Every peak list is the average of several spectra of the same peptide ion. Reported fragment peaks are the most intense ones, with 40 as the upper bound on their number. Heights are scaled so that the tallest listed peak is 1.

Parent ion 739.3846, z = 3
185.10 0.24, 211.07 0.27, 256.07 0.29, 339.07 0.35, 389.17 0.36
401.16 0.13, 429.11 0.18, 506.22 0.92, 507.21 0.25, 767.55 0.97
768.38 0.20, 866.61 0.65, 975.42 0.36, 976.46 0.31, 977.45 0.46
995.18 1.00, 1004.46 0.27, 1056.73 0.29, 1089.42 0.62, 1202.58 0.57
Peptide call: NLEQVVSMILNGFQHPHPR (confidence 0.90)
PTMs: none
Elemental formula: C98H154N30O27S
Calculated monoisotopic mass: 2215.1320 Da
Share of listed intensity explained: 69%
Cleavages seen: 7 of 18
Stretches of unproven order: N1-L2, E3-Q4, S7-I9, G12-H15, P16-R19
Identified fragments:
y17++ 995.18
y13++ 767.55
y4 506.22
y15++ 866.61
y9 1089.42
y10 1202.58
y8 975.42
b3-H2O 339.07
b2-NH3 211.07
y4 isotope 507.21

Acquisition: The sample was sourced from Zea mays. The data were collected using HCD fragmentation. Fragment m/z values are accurate only to about 0.5.